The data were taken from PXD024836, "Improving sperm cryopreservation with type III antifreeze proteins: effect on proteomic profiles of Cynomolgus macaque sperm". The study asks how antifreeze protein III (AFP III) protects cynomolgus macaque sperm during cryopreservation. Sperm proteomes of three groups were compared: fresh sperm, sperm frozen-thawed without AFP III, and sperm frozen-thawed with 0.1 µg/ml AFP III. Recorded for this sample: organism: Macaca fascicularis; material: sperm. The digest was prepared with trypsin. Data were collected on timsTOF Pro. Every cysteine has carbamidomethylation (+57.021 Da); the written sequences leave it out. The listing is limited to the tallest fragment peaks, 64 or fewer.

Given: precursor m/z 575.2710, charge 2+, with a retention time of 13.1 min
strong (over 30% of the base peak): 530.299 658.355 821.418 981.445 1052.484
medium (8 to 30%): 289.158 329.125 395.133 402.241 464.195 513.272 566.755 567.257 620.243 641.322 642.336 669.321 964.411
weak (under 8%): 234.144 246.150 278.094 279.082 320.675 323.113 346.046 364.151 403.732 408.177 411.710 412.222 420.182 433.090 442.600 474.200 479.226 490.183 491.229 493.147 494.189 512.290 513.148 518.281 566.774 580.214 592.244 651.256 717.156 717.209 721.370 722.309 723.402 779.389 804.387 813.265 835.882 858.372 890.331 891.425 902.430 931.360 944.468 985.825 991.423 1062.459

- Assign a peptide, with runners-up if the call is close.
  PACYQQLNR 99%

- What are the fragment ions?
  289.158  y2+
329.125  b3+
395.133  ACY internal
402.241  y3+
420.182  YQQ internal
491.229  y7++
512.290  y4-H2O+
513.272  y4-NH3+
530.299  y4+
566.755  precursor-NH3++
567.257  precursor-NH3++ 13C
580.214  CYQQ internal
620.243  b5+
658.355  y5+
804.387  y6-NH3+
821.418  y6+
964.411  y7-NH3+
981.445  y7+
1052.484  y8+